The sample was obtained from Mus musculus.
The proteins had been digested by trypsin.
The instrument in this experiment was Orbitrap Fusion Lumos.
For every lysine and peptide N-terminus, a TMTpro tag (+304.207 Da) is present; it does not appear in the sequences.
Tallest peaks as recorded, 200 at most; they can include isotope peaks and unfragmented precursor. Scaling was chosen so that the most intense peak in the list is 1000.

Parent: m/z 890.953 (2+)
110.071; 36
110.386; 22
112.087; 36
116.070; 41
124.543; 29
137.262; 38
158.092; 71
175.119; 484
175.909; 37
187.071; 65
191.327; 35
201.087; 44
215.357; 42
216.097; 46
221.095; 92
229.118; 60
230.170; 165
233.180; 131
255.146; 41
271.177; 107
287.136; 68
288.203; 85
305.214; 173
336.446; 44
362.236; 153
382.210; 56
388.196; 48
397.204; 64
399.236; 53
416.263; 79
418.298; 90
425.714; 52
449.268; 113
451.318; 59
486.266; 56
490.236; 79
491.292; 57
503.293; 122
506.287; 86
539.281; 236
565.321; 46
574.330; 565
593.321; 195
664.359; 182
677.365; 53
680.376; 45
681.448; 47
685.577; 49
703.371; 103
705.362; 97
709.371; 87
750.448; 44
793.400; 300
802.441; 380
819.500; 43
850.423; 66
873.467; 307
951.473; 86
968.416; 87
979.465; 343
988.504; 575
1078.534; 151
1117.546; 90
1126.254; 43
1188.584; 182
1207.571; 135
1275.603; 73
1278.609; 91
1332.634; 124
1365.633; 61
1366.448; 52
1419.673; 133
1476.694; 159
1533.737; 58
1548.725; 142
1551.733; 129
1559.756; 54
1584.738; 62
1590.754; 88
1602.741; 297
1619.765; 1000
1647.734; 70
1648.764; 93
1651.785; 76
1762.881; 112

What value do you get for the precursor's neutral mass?
1779.891 Da, obtained as 2 × (m/z − 1.00728).

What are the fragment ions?
988.504 = y9; 574.330 = y5; 175.119 = y1; 802.441 = y7; 979.465 = b8; 793.400 = b6; 593.321 = b4; 1188.584 = y11; 664.359 = b5; 305.214 = whole tag; 362.236 = b1; 1078.534 = b9; 1207.571 = b10; 1419.673 = y14; 1332.634 = y13; 503.293 = y4; 449.268 = b2; 271.177 = y2-NH3; 703.371 = y6; 1278.609 = b11; 1117.546 = y10; 506.287 = b3; 951.473 = a8; 288.203 = y2; 416.263 = y3; 1275.603 = y12; 158.092 = y1-NH3; 287.136 = int. ASQ; 850.423 = b7; 187.071 = int. EG; 1365.633 = b12; 229.118 = int. EV; 486.266 = y4-NH3; 399.236 = y3-NH3; 216.097 = int. SQ; 201.087 = int. AE; 112.087 = imm R-NH3

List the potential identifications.
GSGSAEGEVEASQLR
P(correct): 99%
Competing matches: nothing close

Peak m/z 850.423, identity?
The ion at m/z 850.423 is b7, corresponding to the first 7 residues (GSGSAEG), charge 1+.